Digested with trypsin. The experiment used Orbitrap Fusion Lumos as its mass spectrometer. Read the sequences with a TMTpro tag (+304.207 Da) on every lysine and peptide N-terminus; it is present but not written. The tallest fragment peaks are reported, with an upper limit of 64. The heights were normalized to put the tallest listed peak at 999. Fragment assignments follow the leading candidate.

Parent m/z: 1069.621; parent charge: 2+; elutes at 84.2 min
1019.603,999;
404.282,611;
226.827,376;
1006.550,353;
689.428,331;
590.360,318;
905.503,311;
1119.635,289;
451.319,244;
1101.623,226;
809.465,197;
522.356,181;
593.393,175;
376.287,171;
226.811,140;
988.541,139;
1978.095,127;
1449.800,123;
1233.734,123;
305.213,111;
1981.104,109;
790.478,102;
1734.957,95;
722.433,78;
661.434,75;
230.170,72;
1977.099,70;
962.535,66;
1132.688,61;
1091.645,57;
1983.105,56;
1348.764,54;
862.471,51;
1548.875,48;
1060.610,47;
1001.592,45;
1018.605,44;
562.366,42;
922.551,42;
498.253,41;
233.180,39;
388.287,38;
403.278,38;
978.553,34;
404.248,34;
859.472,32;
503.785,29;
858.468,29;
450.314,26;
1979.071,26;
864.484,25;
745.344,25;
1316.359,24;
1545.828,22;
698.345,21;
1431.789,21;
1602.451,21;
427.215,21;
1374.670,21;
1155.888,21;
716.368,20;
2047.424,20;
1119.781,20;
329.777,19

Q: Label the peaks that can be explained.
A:
305.213	tag ion
376.287	a1
404.282	b1
427.215	int. DTIP
451.319	y1
498.253	int. PLSEA
522.356	y2
562.366	a2
590.360	b2
593.393	y3
661.434	a3
689.428	b3
722.433	y4
790.478	b4
809.465	y5
859.472	y13-NH3(2+)
905.503	b5
922.551	y6
978.553	a6
988.541	b6-H2O
1001.592	y7-H2O
1006.550	b6
1019.603	y7
1060.610	precursor-H2O(2+)
1091.645	a7
1101.623	b7-H2O
1119.635	b7
1132.688	y8
1233.734	y9
1348.764	y10
1431.789	y11-H2O
1449.800	y11
1548.875	y12
1734.957	y13

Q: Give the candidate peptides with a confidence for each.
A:
- VWVTDTIPLSEAAK, 0.99